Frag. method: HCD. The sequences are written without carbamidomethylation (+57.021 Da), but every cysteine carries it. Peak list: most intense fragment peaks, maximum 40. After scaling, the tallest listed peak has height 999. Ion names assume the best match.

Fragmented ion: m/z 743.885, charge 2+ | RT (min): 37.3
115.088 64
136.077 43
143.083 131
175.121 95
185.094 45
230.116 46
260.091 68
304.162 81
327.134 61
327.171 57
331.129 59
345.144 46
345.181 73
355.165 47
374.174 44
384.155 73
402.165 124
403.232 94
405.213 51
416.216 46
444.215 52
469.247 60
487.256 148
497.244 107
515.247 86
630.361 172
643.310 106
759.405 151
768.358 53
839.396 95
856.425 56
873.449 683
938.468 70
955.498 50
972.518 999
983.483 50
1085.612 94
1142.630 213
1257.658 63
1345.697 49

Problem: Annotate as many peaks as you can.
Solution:
115.088 a2
143.083 b2
175.121 y1
230.116 b3
260.091 int(SDG)
304.162 y2
327.134 b4-H2O
331.129 int(ASDG)
345.144 b4
384.155 b5-H2O
402.165 b5
403.232 y3
487.256 a6
497.244 b6-H2O
515.247 b6
630.361 y5
759.405 y6
839.396 b9-H2O
856.425 y7-NH3
873.449 y7
955.498 y8-NH3
972.518 y8
1085.612 y9
1142.630 y10
1257.658 y11

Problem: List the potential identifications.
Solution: AASDGIVNENLVER, probability 99%

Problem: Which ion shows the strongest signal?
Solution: The signal at m/z 972.518 is annotated y8: the last 8 residues (VNENLVER), charge 1+.